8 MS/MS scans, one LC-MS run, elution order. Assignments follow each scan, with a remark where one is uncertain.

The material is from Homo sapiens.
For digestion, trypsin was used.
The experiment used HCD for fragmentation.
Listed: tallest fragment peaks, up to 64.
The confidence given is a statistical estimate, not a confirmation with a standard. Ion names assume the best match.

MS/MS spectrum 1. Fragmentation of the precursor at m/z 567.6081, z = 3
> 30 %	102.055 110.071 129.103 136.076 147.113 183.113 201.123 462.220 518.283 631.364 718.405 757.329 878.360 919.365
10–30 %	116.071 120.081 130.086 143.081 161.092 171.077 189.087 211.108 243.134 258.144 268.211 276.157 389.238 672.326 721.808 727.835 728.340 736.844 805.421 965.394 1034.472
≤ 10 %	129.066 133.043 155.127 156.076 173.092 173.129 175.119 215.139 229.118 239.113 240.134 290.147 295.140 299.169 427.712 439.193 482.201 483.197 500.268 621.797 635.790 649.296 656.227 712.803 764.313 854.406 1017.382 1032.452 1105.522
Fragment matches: a1+ at 102.06, Imm-H at 110.07, y1-H2O+ at 129.10, y1-NH3+ at 130.09, y1+ at 147.11, a2+ at 201.12, b2-H2O+ at 211.11, IE-CO internal at 215.14, b2+ at 229.12, TH internal at 239.11, IE internal at 243.13, y2-H2O+ at 258.14, y2+ at 276.16, y3+ at 389.24, ETHA internal at 439.19, b9-H2O++ at 483.20, y4-H2O+ at 500.27, y4+ at 518.28, y11++ at 621.80, y5+ at 631.36, b6-H2O+ at 649.30, y12++ at 672.33, y6+ at 718.41, y13-H2O++ at 727.84, y13-NH3++ at 728.34, y13++ at 736.84, b7-H2O+ at 764.31, y7+ at 805.42, b8-H2O+ at 878.36, b9-H2O+ at 965.39, y10+ at 1105.52
Interpretation: EVETHAN(deam)NSSIELEK
Chance of being right: 0.70
Close rivals: EVETHANN(deam)SSIELEK, probability 0.25
The doubt is over which residue is modified.

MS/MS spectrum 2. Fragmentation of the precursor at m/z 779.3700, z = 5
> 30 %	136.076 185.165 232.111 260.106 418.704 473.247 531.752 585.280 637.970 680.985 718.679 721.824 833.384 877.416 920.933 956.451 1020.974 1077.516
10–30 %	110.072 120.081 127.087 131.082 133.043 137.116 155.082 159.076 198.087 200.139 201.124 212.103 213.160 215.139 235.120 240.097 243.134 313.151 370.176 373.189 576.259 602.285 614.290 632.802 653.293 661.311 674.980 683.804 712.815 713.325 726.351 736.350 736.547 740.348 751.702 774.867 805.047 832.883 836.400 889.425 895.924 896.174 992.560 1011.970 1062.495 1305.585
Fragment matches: Imm-H at 110.07, GP-CO internal at 127.09, a2+ at 131.08, Imm-C(cam) at 133.04, Imm-Y at 136.08, GP internal at 155.08, b2+ at 159.08, VL-CO internal at 185.17, b3-H2O+ at 198.09, GPG internal at 212.10, VL internal at 213.16, TL internal at 215.14, C(cam)V-CO internal at 232.11, PH internal at 235.12, LE internal at 243.13, C(cam)V internal at 260.11, b4+ at 313.15, y7++ at 370.18, LC(cam)V internal at 373.19, y8++ at 418.70, y5+ at 473.25, y10++ at 531.75, y17+++ at 585.28, y6+ at 602.29, y18+++ at 614.29, y19+++ at 637.97, y13++ at 653.29, y20+++ at 680.99, b13++ at 683.80, y14-H2O++ at 712.82, y21+++ at 718.68, y14++ at 721.82, b14++ at 740.35, y22+++ at 751.70, y23+++ at 805.05, y8+ at 836.40, y17++ at 877.42, y18++ at 920.93, y19++ at 956.45, y20-H2O++ at 1011.97, y20++ at 1020.97, y10+ at 1062.50, y21++ at 1077.52, y13+ at 1305.59
Interpretation: ASGPPGNEHLYENLC(cam)VLEASPTLHGGEPEPHEGPGSR at M+1
Chance of being right: 0.90

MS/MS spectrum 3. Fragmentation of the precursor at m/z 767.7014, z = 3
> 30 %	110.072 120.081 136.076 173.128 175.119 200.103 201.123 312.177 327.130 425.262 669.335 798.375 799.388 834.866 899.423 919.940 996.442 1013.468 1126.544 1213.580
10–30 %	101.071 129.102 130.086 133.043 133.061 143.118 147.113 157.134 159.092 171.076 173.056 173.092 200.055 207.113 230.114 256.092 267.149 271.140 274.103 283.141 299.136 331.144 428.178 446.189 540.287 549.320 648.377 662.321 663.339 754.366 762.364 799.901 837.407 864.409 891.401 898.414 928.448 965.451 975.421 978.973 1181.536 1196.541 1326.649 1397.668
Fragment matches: Imm-Q at 101.07, Imm-H at 110.07, b2+ at 173.06, TA internal at 173.09, LS-CO internal at 173.13, y1+ at 175.12, AQ internal at 200.10, LS internal at 201.12, TQ internal at 230.11, b3-H2O+ at 256.09, AQA internal at 271.14, b3+ at 274.10, y2+ at 312.18, b4-H2O+ at 327.13, QMA internal at 331.14, y3+ at 425.26, b5-H2O+ at 428.18, b5+ at 446.19, y4+ at 540.29, y5+ at 669.34, y6+ at 798.38, y7+ at 899.42, y16-NH3++ at 919.94, y16++ at 928.45, b10+ at 975.42, y17++ at 978.97, y8-NH3+ at 996.44, y8+ at 1013.47, y9+ at 1126.54, y10-NH3+ at 1196.54, y10+ at 1213.58, y11+ at 1326.65
Interpretation: GN(deam)TATQMAQALSLNTEEDIHR
Chance of being right: 0.99

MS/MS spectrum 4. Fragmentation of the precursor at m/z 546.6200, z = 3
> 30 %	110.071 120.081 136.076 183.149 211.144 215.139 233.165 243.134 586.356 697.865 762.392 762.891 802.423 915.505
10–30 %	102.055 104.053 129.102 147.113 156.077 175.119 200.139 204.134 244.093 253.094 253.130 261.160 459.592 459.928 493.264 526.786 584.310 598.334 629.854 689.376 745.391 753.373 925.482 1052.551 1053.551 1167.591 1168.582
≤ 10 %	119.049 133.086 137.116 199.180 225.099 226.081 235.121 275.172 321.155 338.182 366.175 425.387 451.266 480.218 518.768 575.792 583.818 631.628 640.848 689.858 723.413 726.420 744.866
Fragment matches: Imm-E at 102.06, Imm-H at 110.07, Imm-F at 120.08, Imm-Y at 136.08, y1+ at 175.12, a2+ at 215.14, DH-CO internal at 225.10, EN-H2O internal at 226.08, FI-CO internal at 233.17, b2+ at 243.13, EN internal at 244.09, DH internal at 253.09, FI internal at 261.16, y2-NH3+ at 321.16, y2+ at 338.18, IDH internal at 366.18, y3+ at 451.27, NIDH internal at 480.22, y8++ at 526.79, y9-NH3++ at 575.79, y4+ at 598.33, y10++ at 640.85, y11++ at 697.87, y12-H2O++ at 753.37, y12++ at 762.39, y12++ isotope at 762.89, y6+ at 802.42, y7+ at 915.51, y9+ at 1167.59, b10-H2O+ at 1168.58
Interpretation: IENIDHLGFFIYR at M+1
Chance of being right: 0.90

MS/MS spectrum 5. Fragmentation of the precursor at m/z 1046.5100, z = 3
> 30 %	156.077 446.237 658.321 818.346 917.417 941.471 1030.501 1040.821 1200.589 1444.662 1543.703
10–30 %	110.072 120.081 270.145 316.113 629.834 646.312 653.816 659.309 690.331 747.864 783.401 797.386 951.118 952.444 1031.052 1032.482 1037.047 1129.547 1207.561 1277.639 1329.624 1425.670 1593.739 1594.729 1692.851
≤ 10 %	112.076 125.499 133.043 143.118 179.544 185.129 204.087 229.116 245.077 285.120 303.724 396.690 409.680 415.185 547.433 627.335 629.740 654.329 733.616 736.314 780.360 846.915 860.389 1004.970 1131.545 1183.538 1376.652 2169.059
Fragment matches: Imm-H at 110.07, Imm-C(cam) at 133.04, DE internal at 245.08, b3-H2O+ at 270.15, DEA internal at 316.11, y7++ at 409.68, y4+ at 446.24, y6+ at 658.32, b14++ at 747.86, b15++ at 797.39, y7+ at 818.35, b16++ at 846.92, y8+ at 917.42, y9+ at 1030.50, y10+ at 1129.55, y11+ at 1200.59, b12+ at 1277.64, y12+ at 1329.62, y25++ at 1376.65, y13+ at 1444.66, b16+ at 1692.85
Interpretation: VSTPWLQHLSGAC(cam)GVVDEAVLVC(cam)PDPSSR at M+1
Chance of being right: 0.90

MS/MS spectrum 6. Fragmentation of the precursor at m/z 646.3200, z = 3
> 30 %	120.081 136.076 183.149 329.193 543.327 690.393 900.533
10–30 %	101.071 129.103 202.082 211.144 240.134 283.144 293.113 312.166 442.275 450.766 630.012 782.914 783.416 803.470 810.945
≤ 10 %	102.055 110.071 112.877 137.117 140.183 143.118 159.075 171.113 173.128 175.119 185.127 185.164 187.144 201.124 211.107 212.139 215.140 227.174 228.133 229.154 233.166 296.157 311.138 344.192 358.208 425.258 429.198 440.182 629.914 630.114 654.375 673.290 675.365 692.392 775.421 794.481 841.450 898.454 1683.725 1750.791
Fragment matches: Imm-E at 102.06, Imm-F at 120.08, Imm-Y at 136.08, y1+ at 175.12, PI-CO internal at 183.15, TI-CO internal at 187.14, PI internal at 211.14, TI internal at 215.14, YF-CO internal at 283.14, Q(deam)Y internal at 293.11, YF internal at 311.14, y3-NH3+ at 312.17, y3+ at 329.19, y4-NH3+ at 425.26, Q(deam)YF internal at 440.18, y4+ at 442.28, y8++ at 450.77, y5+ at 543.33, y6+ at 690.39, y7+ at 803.47, y8+ at 900.53
Interpretation: FSQ(deam)YFYEAPIFTIPGR
Chance of being right: 0.55
Close rivals: FSQYFYEAPIFTIPGR at M+1, probability 0.35
The 1 Da shift has two readings: isotope or deamidation.

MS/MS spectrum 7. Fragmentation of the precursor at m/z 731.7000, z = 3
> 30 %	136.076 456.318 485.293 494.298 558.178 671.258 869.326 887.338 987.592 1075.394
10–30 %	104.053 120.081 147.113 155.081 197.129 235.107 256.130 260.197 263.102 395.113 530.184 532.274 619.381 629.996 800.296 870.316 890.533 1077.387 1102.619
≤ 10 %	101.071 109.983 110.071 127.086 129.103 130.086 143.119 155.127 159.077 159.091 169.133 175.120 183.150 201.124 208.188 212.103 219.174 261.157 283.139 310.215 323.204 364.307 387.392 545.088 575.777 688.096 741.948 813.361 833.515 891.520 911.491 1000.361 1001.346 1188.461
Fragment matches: Imm-M at 104.05, Imm-H at 110.07, PG-CO internal at 127.09, y1-H2O+ at 129.10, y1-NH3+ at 130.09, Imm-Y at 136.08, y1+ at 147.11, PG internal at 155.08, GT internal at 159.08, PV-CO internal at 169.13, PV internal at 197.13, PGT internal at 256.13, y2+ at 260.20, PVI internal at 310.22, b3-NH3+ at 395.11, y4+ at 456.32, y9-H2O++ at 485.29, y9++ at 494.30, PGTLY internal at 532.27, b4-NH3+ at 558.18, y5+ at 619.38, b5-NH3+ at 671.26, b6-NH3+ at 800.30, y7+ at 833.52, b7-NH3+ at 887.34, y8+ at 890.53, y9+ at 987.59, b9-NH3+ at 1075.39
Interpretation: C(cam)HNYLESMGLPGTLYPVIK at M+1
Chance of being right: 0.70
Close rivals: C(cam)HN(deam)YLESMGLPGTLYPVIK, probability 0.15
The 1 Da shift has two readings: isotope or deamidation.

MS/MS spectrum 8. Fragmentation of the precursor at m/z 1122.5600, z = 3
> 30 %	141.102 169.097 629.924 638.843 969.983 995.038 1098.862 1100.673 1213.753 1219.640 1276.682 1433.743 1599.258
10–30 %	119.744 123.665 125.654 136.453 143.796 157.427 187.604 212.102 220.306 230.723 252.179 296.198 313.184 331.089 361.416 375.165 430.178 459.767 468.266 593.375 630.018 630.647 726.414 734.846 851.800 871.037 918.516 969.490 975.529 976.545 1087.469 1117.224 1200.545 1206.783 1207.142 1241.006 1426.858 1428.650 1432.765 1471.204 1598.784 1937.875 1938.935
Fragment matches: a2+ at 141.10, b2+ at 169.10, PNY internal at 375.17, y8++ at 459.77, y5+ at 593.38, y12++ at 638.84, y8+ at 918.52, y18++ at 969.49, y9+ at 975.53, b11+ at 1087.47, b12+ at 1200.55, y12+ at 1276.68, y14+ at 1432.77, y30++ at 1598.78
Interpretation: APPC(cam)SGSSITEIINPNYMGVGPFGPPMPLHVK at M+1
Chance of being right: 0.50
Close rivals: APPC(cam)SGSSITEIINPN(deam)YMGVGPFGPPMPLHVK, probability 0.35; APPC(cam)SGSSITEIIN(deam)PNYMGVGPFGPPMPLHVK, probability 0.05